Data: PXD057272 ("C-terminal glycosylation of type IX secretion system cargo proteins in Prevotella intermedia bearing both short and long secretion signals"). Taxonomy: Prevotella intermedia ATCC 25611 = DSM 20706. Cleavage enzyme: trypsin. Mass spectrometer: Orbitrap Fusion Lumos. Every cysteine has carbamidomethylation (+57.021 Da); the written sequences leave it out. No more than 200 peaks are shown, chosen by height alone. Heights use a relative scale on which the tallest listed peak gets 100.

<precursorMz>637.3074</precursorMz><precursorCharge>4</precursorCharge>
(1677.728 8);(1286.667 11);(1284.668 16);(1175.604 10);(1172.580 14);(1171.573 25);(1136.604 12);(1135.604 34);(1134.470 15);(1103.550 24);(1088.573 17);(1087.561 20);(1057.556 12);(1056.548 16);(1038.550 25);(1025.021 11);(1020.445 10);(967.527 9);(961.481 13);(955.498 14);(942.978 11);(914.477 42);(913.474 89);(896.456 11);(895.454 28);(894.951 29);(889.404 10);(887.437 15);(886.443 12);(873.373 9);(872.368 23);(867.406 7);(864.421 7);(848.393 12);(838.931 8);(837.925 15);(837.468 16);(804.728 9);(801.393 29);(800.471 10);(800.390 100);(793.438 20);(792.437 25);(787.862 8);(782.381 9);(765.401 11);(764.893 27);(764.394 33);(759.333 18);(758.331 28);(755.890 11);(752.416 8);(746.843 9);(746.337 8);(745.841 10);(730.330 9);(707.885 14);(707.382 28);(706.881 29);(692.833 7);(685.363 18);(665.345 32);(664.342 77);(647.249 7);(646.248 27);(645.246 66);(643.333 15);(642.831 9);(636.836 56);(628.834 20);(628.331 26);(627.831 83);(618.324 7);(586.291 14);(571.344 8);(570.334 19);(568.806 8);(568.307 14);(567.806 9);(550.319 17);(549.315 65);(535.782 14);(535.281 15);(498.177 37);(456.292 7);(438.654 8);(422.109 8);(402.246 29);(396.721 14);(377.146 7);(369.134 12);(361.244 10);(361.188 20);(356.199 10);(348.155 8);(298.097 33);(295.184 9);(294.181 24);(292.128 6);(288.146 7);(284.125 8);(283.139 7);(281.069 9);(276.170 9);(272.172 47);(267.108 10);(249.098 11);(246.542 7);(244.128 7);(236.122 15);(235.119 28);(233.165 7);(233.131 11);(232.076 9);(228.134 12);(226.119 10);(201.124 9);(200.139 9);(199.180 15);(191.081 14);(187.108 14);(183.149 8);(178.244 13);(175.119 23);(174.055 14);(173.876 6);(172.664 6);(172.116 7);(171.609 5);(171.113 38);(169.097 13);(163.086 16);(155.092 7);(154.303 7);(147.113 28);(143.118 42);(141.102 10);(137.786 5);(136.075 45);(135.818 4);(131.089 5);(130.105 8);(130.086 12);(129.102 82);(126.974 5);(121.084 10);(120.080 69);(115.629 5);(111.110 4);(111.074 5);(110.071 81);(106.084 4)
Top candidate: HCAEFLNFDKLDTYKDFGGIR, 0.99
Monoisotopic mass: 2545.2060 Da
Precursor mass error: -2.2 ppm
Backbone bonds with an ion: 17 of 20
Measured neutral mass: 2545.200 Da
Order not shown by the fragments: H1-C2, G18-I20
Peak labels: 110.071 = Imm-H, 111.074 = Imm-H+i, 120.080 = Imm-F, 121.084 = Imm-F+i, 136.075 = Imm-Y, 143.118 = GI-28 internal, 171.113 = GI internal, 172.116 = GI internal+i, 175.119 = y1, 200.139 = LN-28 internal, 228.134 = LN internal, 232.076 = CA internal, 244.128 = DK internal, 298.097 = b2, 348.155 = AEF internal, 369.134 = b3, 377.146 = NFD internal, 396.721 = y7(2+), 402.246 = y4, 498.177 = b4, 549.315 = y5, 550.319 = y5+i, 586.291 = y10(2+), 642.831 = y11(2+), 645.246 = b5, 646.248 = b5+i, 647.249 = b5+2i, 664.342 = y6, 665.345 = y6+i, 706.881 = y12(2+), 707.382 = y12(2+)+i, 707.885 = y12(2+)+2i, 730.330 = a6, 745.841 = b12(2+), 746.337 = b12(2+)+i, 746.843 = b12(2+)+2i, 758.331 = b6, 759.333 = b6+i, 764.394 = y13(2+), 764.893 = y13(2+)+i, 765.401 = y13(2+)+2i, 792.437 = y7, 793.438 = y7+i, 837.925 = y14(2+), 872.368 = b7, 873.373 = b7+i, 886.443 = y15-17(2+), 894.951 = y15(2+), 895.454 = y15(2+)+i, 942.978 = y16-17(2+), 955.498 = y8, 1025.021 = y17(2+), 1056.548 = y9, 1057.556 = y9+i, 1134.470 = b9, 1171.573 = y10, 1172.580 = y10+i, 1284.668 = y11